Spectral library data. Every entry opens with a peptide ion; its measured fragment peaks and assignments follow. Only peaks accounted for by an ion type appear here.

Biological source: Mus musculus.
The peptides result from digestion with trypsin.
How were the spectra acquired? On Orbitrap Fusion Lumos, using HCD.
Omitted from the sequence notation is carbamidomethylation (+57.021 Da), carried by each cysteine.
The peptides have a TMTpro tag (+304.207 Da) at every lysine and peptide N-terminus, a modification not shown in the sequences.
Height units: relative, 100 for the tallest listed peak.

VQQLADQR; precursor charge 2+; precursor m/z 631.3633
175.119 (I=14) y1
285.167 (I=4) y2-H2O
286.152 (I=9) y2-NH3
303.178 (I=100) y2
305.215 (I=14) whole tag
376.288 (I=5) a1
404.283 (I=14) b1
532.342 (I=9) b2
660.401 (I=12) b3
773.487 (I=8) b4
841.419 (I=3) y7-NH3
844.523 (I=5) b5
858.443 (I=7) y7
959.549 (I=31) b6
Confidence: 99%

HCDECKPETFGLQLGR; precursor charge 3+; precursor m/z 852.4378
110.071 (I=52) Imm-H
175.119 (I=38) y1
305.215 (I=48) whole tag
414.278 (I=27) a1
442.274 (I=35) b1
456.257 (I=13) y4-NH3
643.388 (I=18) y6
717.330 (I=37) b3
719.856 (I=28) b6 2+
790.460 (I=16) y7
818.376 (I=14) a4
846.374 (I=25) b4
855.471 (I=16) y12 2+
891.501 (I=47) y8
919.992 (I=24) y13 2+
1057.516 (I=16) y15 2+
1117.601 (I=100) y10
1191.085 (I=32) b15 2+
Confidence: 99%

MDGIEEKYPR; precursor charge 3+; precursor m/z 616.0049
102.055 (I=15) Imm-E
136.076 (I=16) Imm-Y
175.119 (I=20) y1
255.145 (I=22) y2-NH3
272.172 (I=20) y2
305.214 (I=41) whole tag
434.273 (I=18) y4 2+
435.234 (I=12) y3
436.257 (I=16) b1
498.794 (I=14) y5 2+
551.282 (I=48) b2
608.304 (I=22) b3
648.368 (I=100) y8 2+
705.877 (I=12) y9 2+
706.391 (I=35) b7 2+
721.388 (I=19) b4
787.921 (I=19) b8 2+
850.430 (I=17) b5
979.474 (I=12) b6
1125.620 (I=10) y6
1295.727 (I=9) y8
Confidence: 99%